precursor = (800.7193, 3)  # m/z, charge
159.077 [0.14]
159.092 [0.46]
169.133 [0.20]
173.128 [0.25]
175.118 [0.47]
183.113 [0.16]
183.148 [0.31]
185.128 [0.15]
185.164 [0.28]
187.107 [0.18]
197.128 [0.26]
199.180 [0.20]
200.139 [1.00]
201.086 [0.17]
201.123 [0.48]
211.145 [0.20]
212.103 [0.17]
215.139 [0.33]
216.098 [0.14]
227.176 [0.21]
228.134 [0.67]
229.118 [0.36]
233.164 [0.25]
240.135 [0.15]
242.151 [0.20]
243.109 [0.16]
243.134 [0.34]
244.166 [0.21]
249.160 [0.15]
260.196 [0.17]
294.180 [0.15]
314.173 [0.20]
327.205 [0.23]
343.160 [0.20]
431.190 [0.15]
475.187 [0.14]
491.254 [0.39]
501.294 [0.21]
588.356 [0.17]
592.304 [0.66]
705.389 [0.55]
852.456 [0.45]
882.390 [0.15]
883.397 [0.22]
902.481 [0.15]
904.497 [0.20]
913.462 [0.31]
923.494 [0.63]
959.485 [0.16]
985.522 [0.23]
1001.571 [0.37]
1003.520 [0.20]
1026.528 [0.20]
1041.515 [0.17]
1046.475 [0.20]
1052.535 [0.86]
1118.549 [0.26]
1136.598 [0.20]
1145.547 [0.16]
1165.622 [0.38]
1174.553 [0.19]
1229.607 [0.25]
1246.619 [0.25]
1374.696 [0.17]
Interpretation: NIVSADMDFNQLEAFLTSQTR
Chance of being right: 0.99
Precursor mass error: -2.8 ppm | Share of listed intensity explained: 36% | Bond coverage: 10 of 20 | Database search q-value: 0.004 | Precursor neutral mass: 2399.136 Da | Residues whose order the peaks leave open: N1-I2, S4-Q11, S18-T20
Matched peaks:
* 175.118 = y1
* 200.139 = a2
* 228.134 = b2
* 314.173 = internal LEA
* 327.205 = b3
* 491.254 = y4
* 592.304 = y5
* 705.389 = y6
* 852.456 = y7
* 923.494 = y8
* 1052.535 = y9
* 1165.622 = y10

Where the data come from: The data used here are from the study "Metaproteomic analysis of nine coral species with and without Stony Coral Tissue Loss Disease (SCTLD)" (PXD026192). Recorded for this sample: organism: Meandrina meandrites; material: coral nubbin (tissue with skeleton). The protease here was trypsin. Acquisition was done on Orbitrap Fusion Lumos.